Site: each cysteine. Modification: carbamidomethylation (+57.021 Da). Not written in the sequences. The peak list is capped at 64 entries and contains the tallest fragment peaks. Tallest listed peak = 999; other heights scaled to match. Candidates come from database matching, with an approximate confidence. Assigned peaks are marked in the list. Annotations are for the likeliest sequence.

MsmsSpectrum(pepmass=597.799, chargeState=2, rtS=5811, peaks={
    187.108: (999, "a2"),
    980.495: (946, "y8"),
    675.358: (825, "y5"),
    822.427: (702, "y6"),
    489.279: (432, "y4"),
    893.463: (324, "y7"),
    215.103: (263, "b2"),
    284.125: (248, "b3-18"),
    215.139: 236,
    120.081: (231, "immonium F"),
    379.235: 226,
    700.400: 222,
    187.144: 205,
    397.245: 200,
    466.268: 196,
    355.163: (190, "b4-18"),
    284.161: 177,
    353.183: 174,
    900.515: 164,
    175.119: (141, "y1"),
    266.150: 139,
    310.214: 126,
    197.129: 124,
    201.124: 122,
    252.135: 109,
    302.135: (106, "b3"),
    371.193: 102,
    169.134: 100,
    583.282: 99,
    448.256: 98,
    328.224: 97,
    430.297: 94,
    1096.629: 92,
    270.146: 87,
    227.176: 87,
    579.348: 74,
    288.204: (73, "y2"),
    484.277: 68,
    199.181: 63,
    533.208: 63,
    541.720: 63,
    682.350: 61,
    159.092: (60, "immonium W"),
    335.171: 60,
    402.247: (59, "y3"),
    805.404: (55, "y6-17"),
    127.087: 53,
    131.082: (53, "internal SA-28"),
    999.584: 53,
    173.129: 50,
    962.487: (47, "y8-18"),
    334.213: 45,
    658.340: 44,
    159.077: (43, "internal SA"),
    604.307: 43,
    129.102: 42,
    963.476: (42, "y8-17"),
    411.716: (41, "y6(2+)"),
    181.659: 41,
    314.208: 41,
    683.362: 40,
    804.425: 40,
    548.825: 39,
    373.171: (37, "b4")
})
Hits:
1) DVSAFWSNLR: 99%
Chemical formula: C54H79N15O16; Bonds covered: 8 of 9

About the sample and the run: The specimen is from Mycobacterium tuberculosis H37Rv. The sample was digested using trypsin. Instrument: Orbitrap Eclipse.